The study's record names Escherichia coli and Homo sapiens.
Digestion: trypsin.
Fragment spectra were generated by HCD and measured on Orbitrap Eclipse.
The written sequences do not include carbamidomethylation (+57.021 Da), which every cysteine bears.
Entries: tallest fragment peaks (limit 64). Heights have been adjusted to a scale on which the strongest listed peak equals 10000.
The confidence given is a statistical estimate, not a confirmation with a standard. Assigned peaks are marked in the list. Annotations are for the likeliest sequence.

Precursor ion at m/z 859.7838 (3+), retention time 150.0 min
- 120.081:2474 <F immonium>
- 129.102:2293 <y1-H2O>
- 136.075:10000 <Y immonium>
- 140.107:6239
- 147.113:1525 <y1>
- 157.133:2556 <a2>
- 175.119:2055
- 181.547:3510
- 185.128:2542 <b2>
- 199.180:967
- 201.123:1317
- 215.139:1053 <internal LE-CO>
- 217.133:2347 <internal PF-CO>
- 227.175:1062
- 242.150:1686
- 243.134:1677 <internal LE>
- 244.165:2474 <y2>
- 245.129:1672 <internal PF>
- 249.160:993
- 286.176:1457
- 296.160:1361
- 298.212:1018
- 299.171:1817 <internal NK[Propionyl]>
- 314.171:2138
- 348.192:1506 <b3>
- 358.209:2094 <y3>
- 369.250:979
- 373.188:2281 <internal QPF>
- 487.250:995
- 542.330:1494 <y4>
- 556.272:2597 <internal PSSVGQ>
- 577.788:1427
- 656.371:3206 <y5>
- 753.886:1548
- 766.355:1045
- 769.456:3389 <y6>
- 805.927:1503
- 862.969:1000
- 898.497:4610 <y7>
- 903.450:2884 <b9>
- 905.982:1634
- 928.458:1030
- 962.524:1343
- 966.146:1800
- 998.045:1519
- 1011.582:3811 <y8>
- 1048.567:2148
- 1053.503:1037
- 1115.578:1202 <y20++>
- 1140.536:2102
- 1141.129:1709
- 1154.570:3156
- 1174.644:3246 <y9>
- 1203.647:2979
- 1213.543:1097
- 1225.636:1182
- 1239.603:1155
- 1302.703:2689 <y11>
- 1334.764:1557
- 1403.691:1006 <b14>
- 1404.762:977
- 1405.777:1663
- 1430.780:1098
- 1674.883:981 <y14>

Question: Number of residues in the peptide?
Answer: A total of 23 residues.

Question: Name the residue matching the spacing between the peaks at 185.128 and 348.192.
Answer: The spacing of 163.064 matches tyrosine (Y), whose residue mass is 163.063.

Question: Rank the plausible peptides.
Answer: ALYPSSVGQPFQGAYLEINK[Propionyl]NPK (confidence 90%)

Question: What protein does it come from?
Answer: Unconventional myosin-Ib (MYO1B, O43795, Homo sapiens), residues 953 to 975.

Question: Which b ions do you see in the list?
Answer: b2, b3, b9 and b14.

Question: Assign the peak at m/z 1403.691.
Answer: The peak at m/z 1403.691 is the ion b14, which here means the first 14 residues (ALYPSSVGQPFQGA), charge 1+.